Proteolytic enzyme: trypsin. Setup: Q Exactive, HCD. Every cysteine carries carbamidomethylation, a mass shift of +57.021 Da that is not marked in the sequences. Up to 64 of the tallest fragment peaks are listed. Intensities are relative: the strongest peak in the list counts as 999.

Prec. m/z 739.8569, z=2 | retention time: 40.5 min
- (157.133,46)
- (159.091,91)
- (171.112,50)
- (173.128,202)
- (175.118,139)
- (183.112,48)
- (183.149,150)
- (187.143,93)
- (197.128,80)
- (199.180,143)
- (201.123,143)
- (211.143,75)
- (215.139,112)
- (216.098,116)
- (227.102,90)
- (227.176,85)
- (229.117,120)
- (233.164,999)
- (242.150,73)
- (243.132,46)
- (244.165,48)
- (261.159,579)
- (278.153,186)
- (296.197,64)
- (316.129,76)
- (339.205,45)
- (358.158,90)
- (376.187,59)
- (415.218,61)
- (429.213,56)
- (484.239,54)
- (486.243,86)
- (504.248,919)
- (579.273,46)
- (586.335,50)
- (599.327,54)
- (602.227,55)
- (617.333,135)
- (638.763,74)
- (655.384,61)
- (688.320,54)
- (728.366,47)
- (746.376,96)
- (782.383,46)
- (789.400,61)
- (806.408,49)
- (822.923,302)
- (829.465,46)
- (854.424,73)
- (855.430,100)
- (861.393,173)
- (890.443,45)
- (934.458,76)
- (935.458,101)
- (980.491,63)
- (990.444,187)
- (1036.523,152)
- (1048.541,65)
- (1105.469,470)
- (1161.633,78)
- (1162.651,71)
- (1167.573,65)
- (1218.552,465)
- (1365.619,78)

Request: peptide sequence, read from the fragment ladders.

The neutral mass calculated from the precursor m/z 739.8569 and charge 2+ is 1477.699 Da.

y ions: C-terminus first, starting mass water plus a proton (19.018):
y2 278.153: +259.135 = possibly K + M
y4 504.248: +226.095 = possibly E + P
y5 617.333: +113.085 = L/I
y6 746.376: +129.043 = E
y7 861.393: +115.017 = D
y8 990.444: +129.051 = E
y9 1105.469: +115.025 = D
y10 1218.552: +113.083 = L/I
y11 1365.619: +147.067 = F
From: last y ion; to: whole peptide (MH+); difference: 113.09 = L/I

Result: LFLDEDEL<226.095><259.135>, incomplete where a mass is shown. I and L are not distinguished.

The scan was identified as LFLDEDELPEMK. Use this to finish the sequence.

226.095: PE, 226.095 by calculation
259.135: MK, 259.135 by calculation
Total: 1477.701 Da calculated, 1477.699 Da from the precursor.

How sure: secure
Annotation:
| m/z | ion |
|---|---|
| 233.164 | a2 |
| 504.248 | y4 |
| 261.159 | b2 |
| 1105.469 | y9 |
| 1218.552 | y10 |
| 990.444 | y8 |
| 278.153 | y2 |
| 861.393 | y7 |
| 183.149 | internal LP-CO |
| 201.123 | internal LD-CO |
| 617.333 | y5 |
| 229.117 | internal LD |
| 215.139 | internal EL-CO |
| 746.376 | y6 |
| 227.102 | internal PE |
| 358.158 | internal LDE |
| 486.243 | y4-H2O |
| 1365.619 | y11 |
| 211.143 | internal LP |
| 376.187 | internal FLD |
| 599.327 | y5-H2O |
| 728.366 | y6-H2O |
| 243.132 | internal EL |